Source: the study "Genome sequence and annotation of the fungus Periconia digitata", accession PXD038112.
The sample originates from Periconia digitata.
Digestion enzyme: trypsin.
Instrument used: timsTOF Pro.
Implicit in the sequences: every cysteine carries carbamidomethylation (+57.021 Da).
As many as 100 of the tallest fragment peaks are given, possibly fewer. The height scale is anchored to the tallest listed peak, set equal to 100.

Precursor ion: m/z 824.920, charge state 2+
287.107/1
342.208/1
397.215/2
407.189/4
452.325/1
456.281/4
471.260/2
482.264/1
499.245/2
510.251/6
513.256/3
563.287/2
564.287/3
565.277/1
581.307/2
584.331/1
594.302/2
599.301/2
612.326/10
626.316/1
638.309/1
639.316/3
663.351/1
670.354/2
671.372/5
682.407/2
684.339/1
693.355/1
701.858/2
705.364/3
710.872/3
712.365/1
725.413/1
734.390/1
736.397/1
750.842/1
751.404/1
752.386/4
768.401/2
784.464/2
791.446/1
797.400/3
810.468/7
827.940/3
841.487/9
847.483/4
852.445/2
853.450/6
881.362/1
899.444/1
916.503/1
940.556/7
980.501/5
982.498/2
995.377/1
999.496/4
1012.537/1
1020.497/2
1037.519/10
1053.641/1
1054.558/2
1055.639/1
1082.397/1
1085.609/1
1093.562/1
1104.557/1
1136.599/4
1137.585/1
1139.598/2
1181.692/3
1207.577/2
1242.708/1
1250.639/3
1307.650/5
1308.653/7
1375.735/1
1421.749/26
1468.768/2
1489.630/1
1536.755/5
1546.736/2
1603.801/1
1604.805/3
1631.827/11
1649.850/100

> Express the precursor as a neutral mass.
It is 1647.825 Da, since (m/z − 1.00728) × 2 gives that value.

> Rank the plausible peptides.
IDLGGGVGQTLQDFTK - 0.99

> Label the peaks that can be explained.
[(342.21, "b3"), (510.25, "y4"), (612.33, "b7"), (638.31, "y5"), (701.86, "y14-H2O^2+"), (710.87, "y14^2+"), (751.40, "y6"), (768.40, "y15^2+"), (797.40, "b9"), (852.45, "y7"), (980.50, "y8"), (1020.50, "y9-NH3"), (1037.52, "y9"), (1136.60, "y10"), (1139.60, "b12"), (1250.64, "y12"), (1307.65, "y13"), (1308.65, "y13 isotope")]

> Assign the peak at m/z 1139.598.
Assignment for m/z 1139.598: b12, i.e. the first 12 residues (IDLGGGVGQTLQ), charge 1+.

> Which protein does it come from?
O-methyltransferase (PDIGIT_LOCUS7269, A0A9W4UE31), residues 242 to 257.